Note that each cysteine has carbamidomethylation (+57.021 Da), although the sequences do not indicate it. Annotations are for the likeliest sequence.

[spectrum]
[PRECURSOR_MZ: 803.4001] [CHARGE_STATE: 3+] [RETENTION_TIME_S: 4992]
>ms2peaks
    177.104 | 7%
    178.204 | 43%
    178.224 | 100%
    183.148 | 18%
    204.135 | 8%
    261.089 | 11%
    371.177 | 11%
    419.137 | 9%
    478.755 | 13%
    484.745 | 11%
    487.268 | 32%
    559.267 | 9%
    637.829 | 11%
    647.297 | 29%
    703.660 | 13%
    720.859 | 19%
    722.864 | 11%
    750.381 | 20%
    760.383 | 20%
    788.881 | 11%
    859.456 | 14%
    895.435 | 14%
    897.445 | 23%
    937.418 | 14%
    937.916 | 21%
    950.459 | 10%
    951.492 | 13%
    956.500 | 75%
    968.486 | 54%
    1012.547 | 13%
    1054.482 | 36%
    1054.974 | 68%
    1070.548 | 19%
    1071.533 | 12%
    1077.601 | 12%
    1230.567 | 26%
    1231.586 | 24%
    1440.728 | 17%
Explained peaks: 204.135 [y2+ +GK]; 487.268 [y4+ +PW]; 647.297 [y5+ +C]; 760.383 [y6+ +L]; 859.456 [y7+ +V]; 956.500 [y8+ +P]; 478.755 [y8++]; 1070.548 [y9+ +N]; 1230.567 [y10+ +C]; 1440.728 [y12+ +PI]; 720.859 [y12++]; 750.381 [b6+]; 897.445 [b7+ +F]; 968.486 [b8+ +A]; 484.745 [b8++]; 371.177 [PIC internal]
Matches:
#1 YK(gg)SVSAFAPICNPVLCPWGK	confident
Calculated monoisotopic mass: 2407.1817 Da | Bonds covered: 11 of 19 | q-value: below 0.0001 | Protein: S-formylglutathione hydrolase (ESD, P10768) | Residues: 166-185 | Measured neutral mass: 2407.178 Da | Stretches of unproven order: Y1-A6, P9-I10, P17-W18, G19-K20

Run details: Species: Homo sapiens. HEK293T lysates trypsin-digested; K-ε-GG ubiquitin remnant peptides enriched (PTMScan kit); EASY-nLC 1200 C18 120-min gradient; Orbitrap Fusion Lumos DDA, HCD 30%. Conditions of this sample: strain: HEK293T; material: cells; genotype: mysterin RING finger mutant (H4014N) overexpression; extract: K-ε-GG ubiquitin remnant peptide enrichment. Protease: trypsin. Mass spectrometer: Orbitrap Fusion Lumos. Fragmentation method: HCD.